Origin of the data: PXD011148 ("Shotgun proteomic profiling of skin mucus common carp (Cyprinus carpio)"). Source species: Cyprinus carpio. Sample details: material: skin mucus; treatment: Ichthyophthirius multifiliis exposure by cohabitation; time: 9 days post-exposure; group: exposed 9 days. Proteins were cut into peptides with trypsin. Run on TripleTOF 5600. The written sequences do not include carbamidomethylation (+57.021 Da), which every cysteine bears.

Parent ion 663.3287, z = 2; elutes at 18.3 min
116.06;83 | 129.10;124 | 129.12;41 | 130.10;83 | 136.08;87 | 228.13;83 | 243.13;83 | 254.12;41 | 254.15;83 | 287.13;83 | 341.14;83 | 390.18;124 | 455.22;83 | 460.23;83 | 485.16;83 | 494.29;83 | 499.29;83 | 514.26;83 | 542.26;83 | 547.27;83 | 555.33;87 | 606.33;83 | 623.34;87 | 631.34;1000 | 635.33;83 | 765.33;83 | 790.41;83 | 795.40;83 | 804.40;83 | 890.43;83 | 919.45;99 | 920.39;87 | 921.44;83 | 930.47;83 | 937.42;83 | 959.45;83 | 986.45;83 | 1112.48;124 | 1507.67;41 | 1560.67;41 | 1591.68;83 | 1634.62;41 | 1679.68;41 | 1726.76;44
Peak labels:
ion	m/z
immonium Y	136.08
b2	243.13
b3	390.18
b4-CH4SO	455.22
y7-NH3^2	460.23
y3	494.29
y8^2	542.26
y4	623.34
precursor-CH4SO^2	631.34
y6-NH3	790.41
y7-NH3	919.45
Plausible peptides:
1) LEM(ox)EIAEYRR, 90%
Error: -1.3 ppm | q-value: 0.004 | Observed mass: 1324.643 Da | Order not shown by the fragments: L1-E2, E4-A6, Y8-R10